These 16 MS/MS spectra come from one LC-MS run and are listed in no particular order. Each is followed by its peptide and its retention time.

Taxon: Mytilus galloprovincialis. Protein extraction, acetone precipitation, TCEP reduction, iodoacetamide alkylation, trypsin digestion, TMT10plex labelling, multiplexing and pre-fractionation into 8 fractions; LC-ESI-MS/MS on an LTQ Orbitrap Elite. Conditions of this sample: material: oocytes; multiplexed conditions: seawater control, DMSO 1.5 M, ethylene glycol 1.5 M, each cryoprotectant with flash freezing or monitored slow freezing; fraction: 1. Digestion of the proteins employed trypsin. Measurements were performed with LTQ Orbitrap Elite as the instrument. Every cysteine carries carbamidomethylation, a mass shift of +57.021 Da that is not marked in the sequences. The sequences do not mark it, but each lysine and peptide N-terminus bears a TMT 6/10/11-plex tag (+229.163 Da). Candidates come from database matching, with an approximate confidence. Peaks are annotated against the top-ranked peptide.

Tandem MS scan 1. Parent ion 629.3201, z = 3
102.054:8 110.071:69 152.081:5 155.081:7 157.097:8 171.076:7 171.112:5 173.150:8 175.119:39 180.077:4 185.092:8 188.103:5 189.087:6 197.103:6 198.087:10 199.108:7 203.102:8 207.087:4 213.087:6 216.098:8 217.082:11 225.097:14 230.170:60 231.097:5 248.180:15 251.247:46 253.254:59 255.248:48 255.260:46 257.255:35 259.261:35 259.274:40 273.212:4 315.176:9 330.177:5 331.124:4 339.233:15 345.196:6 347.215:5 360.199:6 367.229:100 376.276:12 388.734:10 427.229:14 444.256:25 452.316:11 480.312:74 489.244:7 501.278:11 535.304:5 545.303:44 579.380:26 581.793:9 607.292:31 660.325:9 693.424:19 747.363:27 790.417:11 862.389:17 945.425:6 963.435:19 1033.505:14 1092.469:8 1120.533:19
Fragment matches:
175.119 → y1
444.256 → y4
545.303 → y5
660.325 → y6
747.363 → y7
862.389 → y8
963.435 → y9
1092.469 → y10
367.229 → b1
480.312 → b2
579.380 → b3
693.424 → b4
347.215 → b4^2
330.177 → y3-NH3
427.229 → y4-NH3
945.425 → y9-H2O
388.734 → b5-H2O^2
339.233 → a1
452.316 → a2
171.112 → TP-CO internal
188.103 → NT-CO internal
189.087 → TD-CO internal
198.087 → NT-H2O internal
199.108 → TP internal
203.102 → TE-CO internal
213.087 → TE-H2O internal
216.098 → NT internal
217.082 → TD internal
231.097 → TE internal
102.054 → immonium E
110.071 → immonium H
230.170 → intact tag
Candidate peptides: {"HIVNTETDSDTPTAR": "99%"}
Recorded at 61.1 min

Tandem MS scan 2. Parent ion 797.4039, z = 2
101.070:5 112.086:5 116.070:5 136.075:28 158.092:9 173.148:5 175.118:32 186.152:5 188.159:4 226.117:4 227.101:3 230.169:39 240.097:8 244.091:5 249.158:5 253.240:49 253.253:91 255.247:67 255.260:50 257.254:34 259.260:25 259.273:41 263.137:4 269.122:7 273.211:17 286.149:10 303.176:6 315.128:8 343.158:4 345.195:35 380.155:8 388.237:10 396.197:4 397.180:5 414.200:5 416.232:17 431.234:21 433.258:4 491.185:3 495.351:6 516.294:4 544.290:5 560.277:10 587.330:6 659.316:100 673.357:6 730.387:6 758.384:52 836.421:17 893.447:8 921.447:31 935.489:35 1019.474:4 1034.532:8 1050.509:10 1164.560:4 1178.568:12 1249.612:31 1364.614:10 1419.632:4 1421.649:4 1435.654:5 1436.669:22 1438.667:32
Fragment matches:
175.118 → y1
303.176 → y2
431.234 → y3
560.277 → y4
673.357 → y5
836.421 → y6
935.489 → y7
1050.509 → y8
1178.568 → y9
1249.612 → y10
345.195 → b1
416.232 → b2
544.290 → b3
659.316 → b4
758.384 → b5
921.447 → b6
1034.532 → b7
158.092 → y1-NH3
286.149 → y2-NH3
388.237 → a2
516.294 → a3
730.387 → a5
893.447 → a6
244.091 → QD internal
263.137 → VY internal
315.128 → AQD internal
343.158 → QDV internal
101.070 → immonium Q
112.086 → immonium R-NH3
136.075 → immonium Y
230.169 → intact tag
Candidate peptides: {"DAQDVYLEQQR": "99%"}
Recorded at 86.2 min

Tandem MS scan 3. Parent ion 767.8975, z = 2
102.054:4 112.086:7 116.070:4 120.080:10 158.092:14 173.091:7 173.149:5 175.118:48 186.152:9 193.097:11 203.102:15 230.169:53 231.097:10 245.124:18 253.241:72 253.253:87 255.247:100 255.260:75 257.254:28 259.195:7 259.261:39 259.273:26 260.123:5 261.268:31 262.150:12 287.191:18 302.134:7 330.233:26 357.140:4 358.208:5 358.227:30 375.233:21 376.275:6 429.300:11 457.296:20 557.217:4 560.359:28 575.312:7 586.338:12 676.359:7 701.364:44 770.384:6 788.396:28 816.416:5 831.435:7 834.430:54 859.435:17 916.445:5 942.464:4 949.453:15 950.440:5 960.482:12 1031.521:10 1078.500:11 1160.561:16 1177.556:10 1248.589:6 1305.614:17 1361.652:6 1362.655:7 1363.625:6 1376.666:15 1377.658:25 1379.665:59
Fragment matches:
175.118 → y1
262.150 → y2
375.233 → y3
575.312 → y5
676.359 → y6
834.430 → y8
949.453 → y9
1078.500 → y10
1177.556 → y11
287.191 → b1
358.227 → b2
457.296 → b3
586.338 → b4
701.364 → b5
788.396 → b6
859.435 → b7
960.482 → b8
1031.521 → b9
1160.561 → b10
158.092 → y1-NH3
245.124 → y2-NH3
358.208 → y3-NH3
816.416 → y8-H2O
770.384 → b6-H2O
942.464 → b8-H2O
259.195 → a1
330.233 → a2
429.300 → a3
831.435 → a7
260.123 → SAT internal
302.134 → TAE internal
102.054 → immonium E
112.086 → immonium R-NH3
230.169 → intact tag
Candidate peptides: {"GAVEDSATAEISR": "99%"}
Recorded at 80.7 min

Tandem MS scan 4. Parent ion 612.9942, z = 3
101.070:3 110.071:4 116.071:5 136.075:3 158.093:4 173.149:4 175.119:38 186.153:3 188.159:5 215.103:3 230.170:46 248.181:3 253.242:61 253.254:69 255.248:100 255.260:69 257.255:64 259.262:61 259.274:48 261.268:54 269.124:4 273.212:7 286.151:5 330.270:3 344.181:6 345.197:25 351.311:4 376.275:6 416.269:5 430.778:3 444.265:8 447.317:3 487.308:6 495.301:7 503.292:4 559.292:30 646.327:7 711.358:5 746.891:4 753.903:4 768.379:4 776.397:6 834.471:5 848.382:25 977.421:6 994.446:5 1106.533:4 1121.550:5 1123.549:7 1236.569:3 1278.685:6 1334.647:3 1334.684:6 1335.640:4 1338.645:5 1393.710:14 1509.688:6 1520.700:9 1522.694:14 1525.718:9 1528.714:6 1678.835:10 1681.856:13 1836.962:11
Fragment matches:
175.119 → y1
503.292 → y4
430.778 → y5^2
495.301 → y6^2
1278.685 → y9
1393.710 → y10
746.891 → y11^2
345.197 → b1
444.265 → b2
559.292 → b3
646.327 → b4
848.382 → b6
977.421 → b7
1334.684 → b8
711.358 → b9^2
158.093 → y1-NH3
286.151 → y2-NH3
1836.962 → parent
101.070 → immonium Q
230.170 → intact tag
Candidate peptides: {"DVDSSDEKSLQR": "99%"}
Recorded at 67.2 min

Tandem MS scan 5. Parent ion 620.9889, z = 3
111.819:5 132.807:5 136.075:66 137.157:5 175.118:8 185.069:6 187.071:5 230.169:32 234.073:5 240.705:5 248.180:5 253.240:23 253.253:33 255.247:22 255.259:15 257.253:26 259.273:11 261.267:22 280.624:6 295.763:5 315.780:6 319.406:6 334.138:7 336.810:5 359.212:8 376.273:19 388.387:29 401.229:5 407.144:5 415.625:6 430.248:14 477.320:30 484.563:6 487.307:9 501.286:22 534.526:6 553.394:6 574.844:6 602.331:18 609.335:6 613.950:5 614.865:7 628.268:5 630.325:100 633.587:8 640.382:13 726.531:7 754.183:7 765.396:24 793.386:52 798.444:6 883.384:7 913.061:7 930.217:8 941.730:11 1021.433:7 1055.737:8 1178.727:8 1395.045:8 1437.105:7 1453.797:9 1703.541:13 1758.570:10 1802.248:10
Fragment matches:
376.273 → y1
477.320 → y2
640.382 → y3
359.212 → b1
430.248 → b2
501.286 → b3
630.325 → b4
793.386 → b5
602.331 → a4
765.396 → a5
136.075 → immonium Y
230.169 → intact tag
Candidate peptides: {"EAAEYIADEYTK": "99%"}
Recorded at 118.8 min

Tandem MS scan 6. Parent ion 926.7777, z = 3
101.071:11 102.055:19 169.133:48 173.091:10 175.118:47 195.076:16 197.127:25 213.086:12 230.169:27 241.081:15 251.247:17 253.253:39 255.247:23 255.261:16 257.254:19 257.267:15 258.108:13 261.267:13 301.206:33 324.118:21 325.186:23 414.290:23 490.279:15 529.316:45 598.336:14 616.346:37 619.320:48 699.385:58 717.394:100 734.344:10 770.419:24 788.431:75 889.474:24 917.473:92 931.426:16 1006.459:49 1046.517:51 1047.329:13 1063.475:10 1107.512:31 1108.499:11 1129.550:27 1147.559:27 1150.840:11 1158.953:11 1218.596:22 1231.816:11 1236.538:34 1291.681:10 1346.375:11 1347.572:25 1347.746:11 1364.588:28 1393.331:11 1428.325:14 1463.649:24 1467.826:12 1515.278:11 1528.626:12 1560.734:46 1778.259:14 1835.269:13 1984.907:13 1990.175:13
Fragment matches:
175.118 → y1
490.279 → y4
619.320 → y5
734.344 → y6
1006.459 → y9
1107.512 → y10
1236.538 → y11
1364.588 → y12
1560.734 → y14
931.426 → y17^2
301.206 → b1
414.290 → b2
529.316 → b3
616.346 → b4
717.394 → b5
788.431 → b6
917.473 → b7
1046.517 → b8
1147.559 → b9
1218.596 → b10
1347.572 → y12-NH3
598.336 → b4-H2O
699.385 → b5-H2O
770.419 → b6-H2O
1129.550 → b9-H2O
889.474 → a7
169.133 → PV-CO internal
173.091 → TA internal
197.127 → PV internal
258.108 → QE internal
325.186 → PVQ internal
101.071 → immonium Q
102.055 → immonium E
230.169 → intact tag
Candidate peptides: {"AIDSTAEETAPVQETGTNDEAMLR": "99%"}
Recorded at 113.9 min

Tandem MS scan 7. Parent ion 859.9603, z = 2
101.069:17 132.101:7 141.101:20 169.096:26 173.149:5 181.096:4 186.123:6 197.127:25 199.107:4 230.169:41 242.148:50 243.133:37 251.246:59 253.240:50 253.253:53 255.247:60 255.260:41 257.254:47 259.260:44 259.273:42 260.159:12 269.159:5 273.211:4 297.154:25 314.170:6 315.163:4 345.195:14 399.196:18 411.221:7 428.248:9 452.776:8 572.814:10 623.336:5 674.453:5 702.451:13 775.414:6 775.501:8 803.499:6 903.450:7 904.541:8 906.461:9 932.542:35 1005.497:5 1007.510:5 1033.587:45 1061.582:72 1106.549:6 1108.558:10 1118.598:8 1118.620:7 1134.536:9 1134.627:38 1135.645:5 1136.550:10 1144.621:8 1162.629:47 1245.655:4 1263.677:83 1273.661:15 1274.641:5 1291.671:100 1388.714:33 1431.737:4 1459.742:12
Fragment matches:
132.101 → y1
260.159 → y2
428.248 → y4
345.195 → b1
702.451 → b2
803.499 → b3
932.542 → b4
1061.582 → b5
1162.629 → b6
1291.671 → b7
1388.714 → b8
242.148 → y2-H2O
243.133 → y2-NH3
314.170 → y3-NH3
411.221 → y4-NH3
1144.621 → b6-H2O
572.814 → b6-H2O^2
1273.661 → b7-H2O
1274.641 → b7-NH3
674.453 → a2
775.501 → a3
904.541 → a4
1033.587 → a5
1134.627 → a6
1263.677 → a7
297.154 → PAQ internal
101.069 → immonium Q
230.169 → intact tag
Candidate peptides: {"DKTEETEPAQI": "99%"}
Recorded at 86.4 min

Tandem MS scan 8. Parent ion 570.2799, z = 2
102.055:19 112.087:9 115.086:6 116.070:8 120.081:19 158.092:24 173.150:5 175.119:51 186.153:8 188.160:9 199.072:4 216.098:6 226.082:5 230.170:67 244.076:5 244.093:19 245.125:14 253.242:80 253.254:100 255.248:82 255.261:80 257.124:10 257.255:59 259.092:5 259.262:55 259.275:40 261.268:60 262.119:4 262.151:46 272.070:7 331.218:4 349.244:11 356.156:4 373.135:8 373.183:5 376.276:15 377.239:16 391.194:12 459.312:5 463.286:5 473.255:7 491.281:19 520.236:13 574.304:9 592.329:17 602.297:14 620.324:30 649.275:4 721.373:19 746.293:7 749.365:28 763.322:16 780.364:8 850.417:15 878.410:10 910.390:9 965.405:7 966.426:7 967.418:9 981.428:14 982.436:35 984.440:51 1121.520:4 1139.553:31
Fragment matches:
175.119 → y1
262.151 → y2
391.194 → y3
520.236 → y4
649.275 → y5
763.322 → y6
377.239 → b1
491.281 → b2
620.324 → b3
749.365 → b4
878.410 → b5
158.092 → y1-NH3
245.125 → y2-NH3
373.183 → y3-H2O
746.293 → y6-NH3
349.244 → a1
463.286 → a2
592.329 → a3
721.373 → a4
850.417 → a5
1139.553 → parent
373.135 → NEE internal
102.055 → immonium E
112.087 → immonium R-NH3
120.081 → immonium F
230.170 → intact tag
Candidate peptides: {"FNEEESR": "99%"}
Recorded at 60.4 min

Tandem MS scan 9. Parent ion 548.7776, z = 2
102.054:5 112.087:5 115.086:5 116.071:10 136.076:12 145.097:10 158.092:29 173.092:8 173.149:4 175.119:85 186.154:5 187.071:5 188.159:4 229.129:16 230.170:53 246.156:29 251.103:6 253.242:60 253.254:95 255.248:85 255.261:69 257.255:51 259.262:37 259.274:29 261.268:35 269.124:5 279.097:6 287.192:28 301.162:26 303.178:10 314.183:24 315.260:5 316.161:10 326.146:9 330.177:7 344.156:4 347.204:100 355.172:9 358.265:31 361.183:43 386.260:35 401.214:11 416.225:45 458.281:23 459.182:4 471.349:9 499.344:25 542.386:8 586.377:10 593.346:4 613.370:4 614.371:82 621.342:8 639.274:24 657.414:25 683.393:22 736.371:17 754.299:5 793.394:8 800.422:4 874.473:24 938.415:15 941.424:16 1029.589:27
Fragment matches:
175.119 → y1
361.183 → y3
639.274 → y5
754.299 → y6
458.281 → b2
621.342 → b3
736.371 → b4
793.394 → b5
158.092 → y1-NH3
344.156 → y3-NH3
459.182 → y4-NH3
315.260 → a1
593.346 → a3
102.054 → immonium E
112.087 → immonium R-NH3
136.076 → immonium Y
230.170 → intact tag
Candidate peptides: {"LDYDGER": "99%"}
Recorded at 77.2 min

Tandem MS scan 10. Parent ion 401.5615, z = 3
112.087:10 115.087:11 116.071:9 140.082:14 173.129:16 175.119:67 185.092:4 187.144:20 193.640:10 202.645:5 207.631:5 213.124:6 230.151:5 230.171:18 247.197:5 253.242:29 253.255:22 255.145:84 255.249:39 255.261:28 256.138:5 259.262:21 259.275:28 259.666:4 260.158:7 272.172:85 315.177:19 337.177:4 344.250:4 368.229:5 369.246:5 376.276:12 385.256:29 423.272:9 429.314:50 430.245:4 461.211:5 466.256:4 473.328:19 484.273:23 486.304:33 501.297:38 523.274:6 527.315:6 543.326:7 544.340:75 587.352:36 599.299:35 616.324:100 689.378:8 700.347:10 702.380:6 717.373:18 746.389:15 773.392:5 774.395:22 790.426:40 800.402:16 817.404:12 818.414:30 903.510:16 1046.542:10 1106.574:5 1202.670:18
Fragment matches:
175.119 → y1
272.172 → y2
385.256 → y3
486.304 → y4
587.352 → y5
702.380 → y6
817.404 → y7
193.640 → b1^2
501.297 → b2
616.324 → b3
717.373 → b4
818.414 → b5
466.256 → b6^2
255.145 → y2-NH3
368.229 → y3-NH3
484.273 → b2-NH3
599.299 → b3-NH3
700.347 → b4-NH3
689.378 → a4
790.426 → a5
1202.670 → parent
112.087 → immonium R-NH3
230.171 → intact tag
Candidate peptides: {"RDDTTLPR": "99%"}
Recorded at 50.0 min

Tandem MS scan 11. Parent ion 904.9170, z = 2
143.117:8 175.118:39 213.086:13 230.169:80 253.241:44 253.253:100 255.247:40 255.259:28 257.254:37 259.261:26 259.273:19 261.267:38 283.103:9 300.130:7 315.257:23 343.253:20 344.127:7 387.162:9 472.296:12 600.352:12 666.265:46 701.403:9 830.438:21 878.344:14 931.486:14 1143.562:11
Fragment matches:
175.118 → y1
666.265 → y5
878.344 → y7
343.253 → b1
472.296 → b2
600.352 → b3
701.403 → b4
830.438 → b5
931.486 → b6
1143.562 → b8
387.162 → y3-NH3
315.257 → a1
344.127 → PDM internal
230.169 → intact tag
Candidate peptides: {"IEQTETPDMMNDR": "99%"}
Recorded at 98.3 min

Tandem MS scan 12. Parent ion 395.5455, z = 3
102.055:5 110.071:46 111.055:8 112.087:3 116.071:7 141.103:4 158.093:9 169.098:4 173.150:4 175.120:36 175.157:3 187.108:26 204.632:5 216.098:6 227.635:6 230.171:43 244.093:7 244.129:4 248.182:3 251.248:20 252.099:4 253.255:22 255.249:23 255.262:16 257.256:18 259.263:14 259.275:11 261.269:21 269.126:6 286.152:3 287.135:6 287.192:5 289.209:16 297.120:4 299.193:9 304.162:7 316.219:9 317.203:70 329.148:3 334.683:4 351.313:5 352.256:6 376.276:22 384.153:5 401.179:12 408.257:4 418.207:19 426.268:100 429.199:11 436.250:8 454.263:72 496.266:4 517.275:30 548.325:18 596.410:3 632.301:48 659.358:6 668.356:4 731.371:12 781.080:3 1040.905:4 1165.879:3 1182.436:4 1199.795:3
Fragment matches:
175.120 → y1
304.162 → y2
418.207 → y3
517.275 → y4
632.301 → y5
731.371 → y6
317.203 → b1
454.263 → b2
227.635 → b2^2
668.356 → b4
334.683 → b4^2
158.093 → y1-NH3
286.152 → y2-H2O
287.135 → y2-NH3
401.179 → y3-NH3
436.250 → b2-H2O
289.209 → a1
426.268 → a2
216.098 → NE-CO internal
244.093 → NE internal
329.148 → DVN internal
102.055 → immonium E
110.071 → immonium H
112.087 → immonium R-NH3
230.171 → intact tag
Candidate peptides: {"SHVDVNER": "99%"}
Recorded at 39.7 min

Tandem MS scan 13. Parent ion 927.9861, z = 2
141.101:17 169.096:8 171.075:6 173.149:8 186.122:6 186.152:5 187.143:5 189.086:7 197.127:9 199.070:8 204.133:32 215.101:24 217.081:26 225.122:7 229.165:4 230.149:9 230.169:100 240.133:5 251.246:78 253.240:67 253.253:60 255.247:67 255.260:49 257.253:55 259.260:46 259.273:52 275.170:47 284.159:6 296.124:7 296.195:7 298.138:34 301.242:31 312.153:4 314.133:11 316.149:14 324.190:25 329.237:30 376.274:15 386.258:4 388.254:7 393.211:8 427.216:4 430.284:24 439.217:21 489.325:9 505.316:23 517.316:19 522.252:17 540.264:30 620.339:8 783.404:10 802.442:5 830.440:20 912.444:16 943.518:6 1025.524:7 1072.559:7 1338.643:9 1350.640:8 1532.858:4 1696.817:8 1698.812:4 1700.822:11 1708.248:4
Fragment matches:
376.274 → y1
505.316 → y2
620.339 → y3
783.404 → y4
912.444 → y5
1025.524 → y6
1338.643 → y9
329.237 → b1
430.284 → b2
517.316 → b3
830.440 → b6
943.518 → b7
1072.559 → b8
1350.640 → b10
301.242 → a1
489.325 → a3
802.442 → a6
230.169 → intact tag
Candidate peptides: {"VTSPSEIEYDEK": "99%"}
Recorded at 103.5 min

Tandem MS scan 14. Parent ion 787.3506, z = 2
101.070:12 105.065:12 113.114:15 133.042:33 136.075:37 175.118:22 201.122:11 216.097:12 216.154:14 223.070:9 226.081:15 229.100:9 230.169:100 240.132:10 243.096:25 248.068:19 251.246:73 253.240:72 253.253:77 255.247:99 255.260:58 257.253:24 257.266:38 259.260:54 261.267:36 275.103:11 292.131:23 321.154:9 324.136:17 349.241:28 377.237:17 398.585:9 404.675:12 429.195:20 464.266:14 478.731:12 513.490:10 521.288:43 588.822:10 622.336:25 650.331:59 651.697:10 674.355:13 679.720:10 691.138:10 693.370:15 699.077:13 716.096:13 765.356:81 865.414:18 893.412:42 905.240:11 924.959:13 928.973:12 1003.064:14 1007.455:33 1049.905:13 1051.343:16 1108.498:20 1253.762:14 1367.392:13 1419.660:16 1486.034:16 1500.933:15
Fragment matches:
292.131 → y2
377.237 → b1
464.266 → b2
521.288 → b3
650.331 → b4
765.356 → b5
893.412 → b6
1007.455 → b7
1108.498 → b8
349.241 → a1
622.336 → a4
865.414 → a6
101.070 → immonium Q
133.042 → immonium C(cam)
230.169 → intact tag
Candidate peptides: {"FSGEDQNTSSCI": "99%"}
Recorded at 106.6 min

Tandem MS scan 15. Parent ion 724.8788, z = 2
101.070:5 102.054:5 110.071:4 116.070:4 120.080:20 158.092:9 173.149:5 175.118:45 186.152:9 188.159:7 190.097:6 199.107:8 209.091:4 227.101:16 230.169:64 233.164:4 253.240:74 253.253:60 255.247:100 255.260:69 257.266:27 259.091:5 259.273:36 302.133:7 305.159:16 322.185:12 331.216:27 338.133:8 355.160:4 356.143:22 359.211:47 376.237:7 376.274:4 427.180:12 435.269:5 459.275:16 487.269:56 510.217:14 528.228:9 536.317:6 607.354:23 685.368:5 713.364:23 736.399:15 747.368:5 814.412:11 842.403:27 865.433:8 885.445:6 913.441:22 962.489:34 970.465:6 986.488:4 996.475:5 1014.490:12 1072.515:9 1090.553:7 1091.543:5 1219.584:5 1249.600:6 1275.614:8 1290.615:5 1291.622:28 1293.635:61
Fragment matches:
175.118 → y1
322.185 → y2
435.269 → y3
536.317 → y4
607.354 → y5
736.399 → y6
865.433 → y7
962.489 → y8
1090.553 → y9
359.211 → b1
487.269 → b2
713.364 → b4
842.403 → b5
913.441 → b6
1014.490 → b7
158.092 → y1-NH3
305.159 → y2-NH3
996.475 → b7-H2O
331.216 → a1
459.275 → a2
685.368 → a4
814.412 → a5
885.445 → a6
986.488 → a7
302.133 → EAT internal
338.133 → PEE-H2O internal
355.160 → QPE internal
356.143 → PEE internal
427.180 → PEEA internal
528.228 → PEEAT internal
101.070 → immonium Q
102.054 → immonium E
120.080 → immonium F
230.169 → intact tag
Candidate peptides: {"EQPEEATIFR": "99%"}
Recorded at 97.8 min

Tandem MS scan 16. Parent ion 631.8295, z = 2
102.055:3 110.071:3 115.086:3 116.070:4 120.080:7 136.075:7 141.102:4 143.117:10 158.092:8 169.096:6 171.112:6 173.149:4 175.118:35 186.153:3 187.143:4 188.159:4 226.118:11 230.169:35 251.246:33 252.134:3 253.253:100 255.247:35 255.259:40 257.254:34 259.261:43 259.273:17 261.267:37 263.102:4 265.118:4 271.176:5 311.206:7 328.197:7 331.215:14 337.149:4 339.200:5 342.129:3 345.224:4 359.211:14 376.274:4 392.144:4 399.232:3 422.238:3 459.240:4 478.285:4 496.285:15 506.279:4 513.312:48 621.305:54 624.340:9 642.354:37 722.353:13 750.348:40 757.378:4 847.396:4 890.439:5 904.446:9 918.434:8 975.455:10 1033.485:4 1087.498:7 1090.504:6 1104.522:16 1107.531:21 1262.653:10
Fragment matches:
175.118 → y1
345.224 → y3
513.312 → y5
642.354 → y6
757.378 → y7
904.446 → y8
359.211 → b1
506.279 → b2
621.305 → b3
750.348 → b4
847.396 → b5
918.434 → b6
975.455 → b7
158.092 → y1-NH3
271.176 → y2-NH3
328.197 → y3-NH3
399.232 → y4-NH3
496.285 → y5-NH3
624.340 → y6-H2O
331.215 → a1
478.285 → a2
722.353 → a4
890.439 → a6
1262.653 → parent
226.118 → PAG internal
339.200 → PAGI internal
342.129 → DEP internal
392.144 → FDE internal
102.055 → immonium E
120.080 → immonium F
230.169 → intact tag
Candidate peptides: {"EFDEPAGIR": "99%"}
Recorded at 92.4 min